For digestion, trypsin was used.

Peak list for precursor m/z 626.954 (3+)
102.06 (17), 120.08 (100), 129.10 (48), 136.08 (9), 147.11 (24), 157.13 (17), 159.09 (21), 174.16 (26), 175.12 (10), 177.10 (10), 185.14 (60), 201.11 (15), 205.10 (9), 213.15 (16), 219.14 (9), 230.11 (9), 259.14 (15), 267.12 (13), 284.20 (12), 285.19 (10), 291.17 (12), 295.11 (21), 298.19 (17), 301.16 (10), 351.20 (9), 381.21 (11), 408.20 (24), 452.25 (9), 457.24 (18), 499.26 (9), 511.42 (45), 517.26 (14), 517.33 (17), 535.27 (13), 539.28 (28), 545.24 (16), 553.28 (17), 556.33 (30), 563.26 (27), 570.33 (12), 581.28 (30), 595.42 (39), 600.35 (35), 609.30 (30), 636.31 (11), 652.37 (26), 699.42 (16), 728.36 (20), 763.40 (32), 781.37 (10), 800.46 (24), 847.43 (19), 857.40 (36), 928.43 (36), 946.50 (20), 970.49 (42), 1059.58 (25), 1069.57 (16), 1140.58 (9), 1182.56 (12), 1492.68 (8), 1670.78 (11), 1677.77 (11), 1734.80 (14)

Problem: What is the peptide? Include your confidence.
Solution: M[Oxidation]FILDEADEM[Oxidation]LSTGFK
Est. probability: 99%

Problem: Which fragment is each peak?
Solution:
Imm-E 102.06
Imm-F 120.08
y1 147.11
a2 267.12
b2 295.11
y3 351.20
b3 408.20
y4 452.25
y5 539.28
b5 636.31
y6 652.37
y15-18^2 857.40

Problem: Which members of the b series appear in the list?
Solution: b2, b3 and b5.